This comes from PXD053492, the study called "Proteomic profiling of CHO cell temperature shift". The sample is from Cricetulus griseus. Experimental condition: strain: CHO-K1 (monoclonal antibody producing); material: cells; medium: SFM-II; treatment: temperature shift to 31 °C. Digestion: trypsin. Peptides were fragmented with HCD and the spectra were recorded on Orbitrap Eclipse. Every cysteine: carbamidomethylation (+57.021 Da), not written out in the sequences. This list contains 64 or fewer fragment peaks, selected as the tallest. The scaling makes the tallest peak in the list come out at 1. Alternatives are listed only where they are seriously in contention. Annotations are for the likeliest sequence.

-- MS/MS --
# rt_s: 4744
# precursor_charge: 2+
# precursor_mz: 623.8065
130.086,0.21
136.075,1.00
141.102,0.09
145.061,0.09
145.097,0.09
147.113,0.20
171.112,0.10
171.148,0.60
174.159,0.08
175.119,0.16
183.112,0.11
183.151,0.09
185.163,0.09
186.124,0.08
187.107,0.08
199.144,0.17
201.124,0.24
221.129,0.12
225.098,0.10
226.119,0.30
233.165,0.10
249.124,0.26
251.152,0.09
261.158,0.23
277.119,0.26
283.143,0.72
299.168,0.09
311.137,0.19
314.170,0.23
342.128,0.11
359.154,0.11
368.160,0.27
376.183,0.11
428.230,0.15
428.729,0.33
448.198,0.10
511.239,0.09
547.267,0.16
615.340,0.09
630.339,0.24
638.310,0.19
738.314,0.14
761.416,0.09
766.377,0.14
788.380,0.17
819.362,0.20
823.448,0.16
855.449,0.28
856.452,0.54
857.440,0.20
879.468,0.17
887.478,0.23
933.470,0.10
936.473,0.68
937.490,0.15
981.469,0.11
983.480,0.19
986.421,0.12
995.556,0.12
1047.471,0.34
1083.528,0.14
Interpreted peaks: y1-NH3 130.086 | immonium Y 136.075 | y1 147.113 | y2 261.158 | a2 283.143 | b2 311.137 | y3-NH3 359.154 | b3 368.160 | y3 376.183 | y5 638.310 | y6 766.377 | y7 879.468 | y8 936.473 | y9 1083.528
Best hit: YFGLQYVDNK
Confidence: 99%
Modified residues: none | Chemical formula: C59H83N13O17 | Precursor mass error: -3.6 ppm | Matched intensity: 35% | Bonds covered: 8 of 9 | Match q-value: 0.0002 | Observed mass: 1245.598 Da | Termini: one end was not made by the enzyme | Residues whose order the peaks leave open: Y6-V7